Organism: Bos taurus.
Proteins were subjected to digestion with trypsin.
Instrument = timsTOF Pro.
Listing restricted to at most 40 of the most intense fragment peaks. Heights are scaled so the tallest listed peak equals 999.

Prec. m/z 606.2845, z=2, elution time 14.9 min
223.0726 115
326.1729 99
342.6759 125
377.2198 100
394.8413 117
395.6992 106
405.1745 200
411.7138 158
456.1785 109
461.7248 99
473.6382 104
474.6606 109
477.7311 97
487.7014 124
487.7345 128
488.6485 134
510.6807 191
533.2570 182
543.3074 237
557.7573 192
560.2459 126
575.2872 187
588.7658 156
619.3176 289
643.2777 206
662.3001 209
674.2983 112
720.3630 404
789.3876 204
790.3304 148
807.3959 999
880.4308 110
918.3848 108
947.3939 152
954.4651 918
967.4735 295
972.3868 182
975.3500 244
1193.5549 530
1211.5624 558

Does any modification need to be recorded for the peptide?
No modifications to list.

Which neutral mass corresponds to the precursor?
1210.554 Da, found by subtracting 1.00728 from the m/z and multiplying the difference by 2.

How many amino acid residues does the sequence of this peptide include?
Residue count: 10.

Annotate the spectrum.
y_5 = 619.32, y_6 = 720.36, y_7 = 807.40, y_8 = 954.47, y_8^2 = 477.73, b_3 = 405.17, b_8 = 918.38, y_3-H2O = 377.22, y_7-H2O = 789.39, y_9-NH3^2 = 533.26, prec = 1211.56

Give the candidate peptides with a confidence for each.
{"EQFSTSHTFK": "very strong"}